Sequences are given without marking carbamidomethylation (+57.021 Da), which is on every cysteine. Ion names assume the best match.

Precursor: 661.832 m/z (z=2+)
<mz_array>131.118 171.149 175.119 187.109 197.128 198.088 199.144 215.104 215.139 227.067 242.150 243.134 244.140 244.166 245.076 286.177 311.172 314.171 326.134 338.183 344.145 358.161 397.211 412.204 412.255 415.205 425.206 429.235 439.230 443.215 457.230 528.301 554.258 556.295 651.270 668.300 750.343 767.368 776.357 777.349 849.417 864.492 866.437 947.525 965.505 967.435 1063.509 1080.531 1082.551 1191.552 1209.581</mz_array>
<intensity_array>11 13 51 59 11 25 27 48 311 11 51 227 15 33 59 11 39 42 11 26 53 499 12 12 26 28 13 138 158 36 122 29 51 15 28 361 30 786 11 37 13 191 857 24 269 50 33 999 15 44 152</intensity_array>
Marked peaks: 175.119: y1, 338.183: y2, 439.230: y3, 554.258: y4, 668.300: y5, 767.368: y6, 866.437: y7, 965.505: y8, 1080.531: y9, 1209.581: y10, 243.134: b2, 358.161: b3, 457.230: b4, 556.295: b5, 651.270: y5-NH3, 750.343: y6-NH3, 849.417: y7-NH3, 425.206: y7-NH3²⁺, 1063.509: y9-NH3, 215.139: a2, 429.235: a4, 528.301: a5, 171.149: internal VV-CO, 187.109: internal DV-CO, 199.144: internal VV, 215.104: internal DV, 227.067: internal ED-H2O, 245.076: internal ED, 314.171: internal DVV, 326.134: internal EDV-H2O, 344.145: internal EDV, 412.255: internal VVVN, 443.215: internal EDVV
Best candidate: LEDVVVNDTYR, secure, 99%
Share of listed intensity explained: 90%
Bonds covered: 10 of 10
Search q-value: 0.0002
Order not shown by the fragments: none

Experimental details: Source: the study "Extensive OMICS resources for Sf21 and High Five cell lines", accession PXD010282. The study covers Spodoptera frugiperda and Trichoplusia ni. Conditions of this sample: strain: High Five; material: cells; extract: tryptic peptides, high pH reversed-phase prefractionated; method: MaxQuant Andromeda peak list, HCD FTMS. The proteins had been digested by trypsin. Where isotope peaks gave a fragment's charge, it was converted to its singly charged m/z.